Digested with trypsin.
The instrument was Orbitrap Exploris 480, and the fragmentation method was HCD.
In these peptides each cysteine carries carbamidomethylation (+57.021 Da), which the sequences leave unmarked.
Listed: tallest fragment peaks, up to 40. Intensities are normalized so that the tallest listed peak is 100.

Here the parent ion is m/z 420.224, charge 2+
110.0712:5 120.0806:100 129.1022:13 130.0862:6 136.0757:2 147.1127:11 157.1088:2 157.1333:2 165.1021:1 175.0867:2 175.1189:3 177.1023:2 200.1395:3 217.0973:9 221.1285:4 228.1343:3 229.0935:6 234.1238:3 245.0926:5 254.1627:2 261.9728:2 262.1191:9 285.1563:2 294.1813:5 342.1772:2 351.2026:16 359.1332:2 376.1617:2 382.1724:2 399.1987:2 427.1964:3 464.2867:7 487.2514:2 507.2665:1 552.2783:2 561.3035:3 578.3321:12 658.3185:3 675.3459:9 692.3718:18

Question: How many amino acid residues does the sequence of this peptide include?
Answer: It contains 7 residues.

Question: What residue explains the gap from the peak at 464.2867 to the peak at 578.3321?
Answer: It works out to 114.0454, which fits asparagine (N) (residue mass 114.0429).

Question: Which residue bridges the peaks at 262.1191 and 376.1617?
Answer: Spacing 114.0426 -> asparagine (N), residue mass 114.0429.

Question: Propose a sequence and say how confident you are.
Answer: FNNIGFK [99%]

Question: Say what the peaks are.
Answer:
120.0806 immonium F
129.1022 y1-H2O
130.0862 y1-NH3
147.1127 y1
200.1395 NI-CO internal
228.1343 NI internal
229.0935 NN internal
234.1238 a2
245.0926 b2-NH3
262.1191 b2
285.1563 NIG internal
294.1813 y2
342.1772 NNI internal
351.2026 y3
359.1332 b3-NH3
376.1617 b3
399.1987 NNIG internal
464.2867 y4
561.3035 y5-NH3
578.3321 y5
675.3459 y6-NH3
692.3718 y6

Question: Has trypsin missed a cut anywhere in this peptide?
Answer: Count: 0.

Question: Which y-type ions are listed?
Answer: y1, y2, y3, y4, y5 and y6.